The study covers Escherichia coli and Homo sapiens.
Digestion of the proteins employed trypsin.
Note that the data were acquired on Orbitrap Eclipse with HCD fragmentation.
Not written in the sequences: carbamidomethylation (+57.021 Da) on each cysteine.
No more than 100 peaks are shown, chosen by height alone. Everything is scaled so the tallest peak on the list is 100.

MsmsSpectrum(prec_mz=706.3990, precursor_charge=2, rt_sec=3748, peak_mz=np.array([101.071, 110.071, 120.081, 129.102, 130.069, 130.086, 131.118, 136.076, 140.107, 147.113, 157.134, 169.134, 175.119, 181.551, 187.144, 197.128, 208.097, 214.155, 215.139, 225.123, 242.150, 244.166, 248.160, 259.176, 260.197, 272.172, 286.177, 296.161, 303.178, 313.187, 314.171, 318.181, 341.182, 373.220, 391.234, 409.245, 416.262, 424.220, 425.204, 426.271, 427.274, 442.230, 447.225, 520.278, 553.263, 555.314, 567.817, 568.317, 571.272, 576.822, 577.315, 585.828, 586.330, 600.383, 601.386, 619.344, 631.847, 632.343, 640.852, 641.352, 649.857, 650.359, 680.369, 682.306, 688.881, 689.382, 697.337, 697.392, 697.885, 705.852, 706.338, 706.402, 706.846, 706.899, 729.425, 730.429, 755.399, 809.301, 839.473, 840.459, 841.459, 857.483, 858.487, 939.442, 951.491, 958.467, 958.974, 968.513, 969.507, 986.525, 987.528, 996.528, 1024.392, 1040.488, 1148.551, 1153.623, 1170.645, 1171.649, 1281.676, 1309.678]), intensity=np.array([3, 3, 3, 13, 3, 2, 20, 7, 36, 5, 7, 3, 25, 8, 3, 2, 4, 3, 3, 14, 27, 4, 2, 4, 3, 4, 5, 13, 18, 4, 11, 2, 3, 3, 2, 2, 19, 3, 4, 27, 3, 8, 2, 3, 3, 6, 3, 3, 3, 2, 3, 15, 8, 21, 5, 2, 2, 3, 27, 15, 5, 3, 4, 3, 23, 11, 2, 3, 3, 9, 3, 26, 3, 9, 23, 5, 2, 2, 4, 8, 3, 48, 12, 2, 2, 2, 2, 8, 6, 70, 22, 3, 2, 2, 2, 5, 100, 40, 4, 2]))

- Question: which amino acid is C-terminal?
  R = arginine.

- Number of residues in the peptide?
  A total of 10 residues.

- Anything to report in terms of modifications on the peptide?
  Yes, the peptide has propionylation on K3 and propionylation on K7.

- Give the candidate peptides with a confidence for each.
    LQK[Propionyl]EQEK[Propionyl]LQR: 0.90

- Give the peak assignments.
  immonium Q 101.07, y1 175.12, a2 214.16, b2-NH3 225.12, b2 242.15, internal-K[Propionyl]E-CO 286.18, internal-K[Propionyl]E-H2O 296.16, y2 303.18, internal-QK[Propionyl] 313.19, internal-K[Propionyl]E 314.17, b3-NH3 409.25, y3 416.26, internal-QK[Propionyl]E-H2O 424.22, b3 426.27, b3 iso1 427.27, internal-QK[Propionyl]E 442.23, b4 555.31, internal-K[Propionyl]EQE 571.27, y8-H2O++ 576.82, y8-NH3++ 577.32, y8++ 585.83, y8++ iso1 586.33, y4 600.38, y4 iso1 601.39, b9++ 619.34, y9-H2O++ 640.85, y9-H2O++ iso1 641.35, y9++ 649.86, y9++ iso1 650.36, precursor-H2O++ 697.39, precursor-NH3++ 697.89, precursor++ 706.40, precursor++ iso1 706.90, y5 729.43, y5 iso1 730.43, y6-H2O 839.47, y6-NH3 840.46, y6-NH3 iso1 841.46, y6 857.48, y6 iso1 858.49, y7-H2O 968.51, y7 986.53, y7 iso1 987.53, b7 996.53, y8-NH3 1153.62, y8 1170.65, y8 iso1 1171.65, y9-NH3 1281.68